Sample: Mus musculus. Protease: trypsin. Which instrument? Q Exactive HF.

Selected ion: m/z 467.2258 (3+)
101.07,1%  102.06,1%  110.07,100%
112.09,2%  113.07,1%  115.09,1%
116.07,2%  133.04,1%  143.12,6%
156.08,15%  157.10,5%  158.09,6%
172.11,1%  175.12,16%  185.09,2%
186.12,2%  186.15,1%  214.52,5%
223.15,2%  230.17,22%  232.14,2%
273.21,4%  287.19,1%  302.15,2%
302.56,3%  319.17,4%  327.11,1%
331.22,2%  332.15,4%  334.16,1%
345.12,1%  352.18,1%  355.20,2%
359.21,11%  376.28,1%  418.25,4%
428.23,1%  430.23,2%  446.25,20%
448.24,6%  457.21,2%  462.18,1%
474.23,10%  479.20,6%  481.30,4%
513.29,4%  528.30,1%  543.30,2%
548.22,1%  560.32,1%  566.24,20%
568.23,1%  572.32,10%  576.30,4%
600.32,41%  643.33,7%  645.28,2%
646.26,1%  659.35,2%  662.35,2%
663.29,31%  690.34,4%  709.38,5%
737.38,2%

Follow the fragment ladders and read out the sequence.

The neutral mass is 1398.656 Da for the 3+ precursor at m/z 467.2258.

Here is the y series, read from the C-terminus and starting from water plus a proton (19.018):
y1 175.12: +156.10 = R
y2 232.14: +57.02 = G
y3 319.17: +87.03 = S
y4 479.20: +160.03 = C(+57.02)
y5 566.24: +87.04 = S
y6 663.29: +97.05 = P
Remainder from the last y ion to MH+: 736.37 = an open gap

b series, read from the N-terminus, beginning at a proton (1.007):
b1 359.21: +358.20 = E with the terminal +229.16
b2 446.25: +87.04 = S
b3 543.30: +97.05 = P
b4 600.32: +57.02 = G
b5 737.38: +137.06 = H

The matching peptide is (tmt)-ESPGHPSC(cam)SGR; 1398.651 Da is its calculated mass.

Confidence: near certain
Annotated peaks: 110.07 [immonium H] | 600.32 [b(4)] | 663.29 [y(6)] | 230.17 [cleaved tag] | 446.25 [b(2)] | 566.24 [y(5)] | 175.12 [y(1)] | 359.21 [b(1)] | 572.32 [a(4)] | 479.20 [y(4)] | 158.09 [y(1)-17] | 709.38 [a(5)] | 157.10 [SP-28 internal] | 418.25 [a(2)] | 332.15 [y(6)(2+)] | 319.17 [y(3)] | 331.22 [a(1)] | 645.28 [y(6)-18] | 185.09 [SP internal] | 543.30 [b(3)] | 302.15 [y(3)-17] | 112.09 [immonium R-17] | 232.14 [y(2)] | 737.38 [b(5)] | 646.26 [y(6)-17] | 462.18 [y(4)-17] | 548.22 [y(5)-18] | 327.11 [PSC(cam)-18 internal] | 133.04 [immonium C(cam)] | 102.06 [immonium E] | 428.23 [b(2)-18] | 345.12 [PSC(cam) internal]